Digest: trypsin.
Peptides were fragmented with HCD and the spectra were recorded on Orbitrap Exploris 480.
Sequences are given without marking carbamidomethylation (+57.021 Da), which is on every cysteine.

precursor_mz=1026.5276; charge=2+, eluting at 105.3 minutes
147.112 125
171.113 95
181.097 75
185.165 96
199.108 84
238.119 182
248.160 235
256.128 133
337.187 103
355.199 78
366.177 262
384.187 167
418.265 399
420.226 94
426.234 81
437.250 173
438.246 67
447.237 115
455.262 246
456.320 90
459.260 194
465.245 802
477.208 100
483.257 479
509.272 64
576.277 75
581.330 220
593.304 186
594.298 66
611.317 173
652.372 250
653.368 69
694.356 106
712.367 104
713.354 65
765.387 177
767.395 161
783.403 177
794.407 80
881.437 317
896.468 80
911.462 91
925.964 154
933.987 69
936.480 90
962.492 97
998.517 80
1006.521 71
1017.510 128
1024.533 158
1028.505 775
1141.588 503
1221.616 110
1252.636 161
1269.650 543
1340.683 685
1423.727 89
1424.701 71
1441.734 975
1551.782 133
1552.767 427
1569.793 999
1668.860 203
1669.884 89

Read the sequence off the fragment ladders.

Precursor: m/z 1026.5276; charge: 2+; neutral mass: 2051.041 Da.

Stepping through the y ions from the C-terminus, beginning from water plus a proton (19.018):
y1 147.112: +128.094 = K
y2 248.160: +101.048 = T
y4 418.265: +170.105 = a gap consistent with A + V, or G + L/I
y5 581.330: +163.065 = Y
y6 652.372: +71.042 = A
y7 767.395: +115.023 = D
y8 881.437: +114.042 = N
y9 1028.505: +147.068 = F
y10 1141.588: +113.083 = L/I
y11 1269.650: +128.062 = Q
y12 1340.683: +71.033 = A
y13 1441.734: +101.051 = T
y14 1569.793: +128.059 = Q
y15 1668.860: +99.067 = V
Delta (MH+ - last y): 383.19 = a gap, not read here

b-ion series, N-terminus onward, starting at 1.007 (a proton):
b ion 384.187: +383.180 = a gap, not read here
b ion 483.257: +99.070 = V
b ion 611.317: +128.060 = Q
b ion 712.367: +101.050 = T
b ion 783.403: +71.036 = A
b ion 911.462: +128.059 = Q
b ion 1024.533: +113.071 = L/I

Result: {383.180}VQTAQLFNDAY{170.105}TK, incomplete where a mass is shown. Leu and Ile weigh the same, so both are written L.

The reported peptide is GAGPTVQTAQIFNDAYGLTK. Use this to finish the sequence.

Gap 383.180 -> GAGPT (383.180)
Gap 170.105 -> GL (170.106)
The whole peptide comes to 2051.032 Da, against 2051.041 measured.

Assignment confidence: 99%
Fragment annotation:
* 147.112 = y1 +K
* 248.160 = y2 +T
* 418.265 = y4 +GL
* 581.330 = y5 +Y
* 652.372 = y6 +A
* 767.395 = y7 +D
* 881.437 = y8 +N
* 1028.505 = y9 +F
* 1141.588 = y10 +I
* 1269.650 = y11 +Q
* 1340.683 = y12 +A
* 1441.734 = y13 +T
* 1569.793 = y14 +Q
* 1668.860 = y15 +V
* 933.987 = y17^2+ +PT
* 962.492 = y18^2+ +G
* 384.187 = b5
* 483.257 = b6 +V
* 611.317 = b7 +Q
* 712.367 = b8 +T
* 783.403 = b9 +A
* 911.462 = b10 +Q
* 1024.533 = b11 +I
* 1252.636 = y11-17
* 1423.727 = y13-18
* 1424.701 = y13-17
* 1551.782 = y14-18
* 1552.767 = y14-17
* 366.177 = b5-18
* 465.245 = b6-18
* 593.304 = b7-18
* 594.298 = b7-17
* 694.356 = b8-18
* 765.387 = b9-18
* 1006.521 = b11-18
* 455.262 = a6
* 1017.510 = p-18^2+
* 171.113 = GL internal
* 181.097 = PT-18 internal
* 199.108 = PT internal
* 238.119 = GPT-18 internal
* 256.128 = GPT internal
* 355.199 = GPTV internal
* 426.234 = PTVQ internal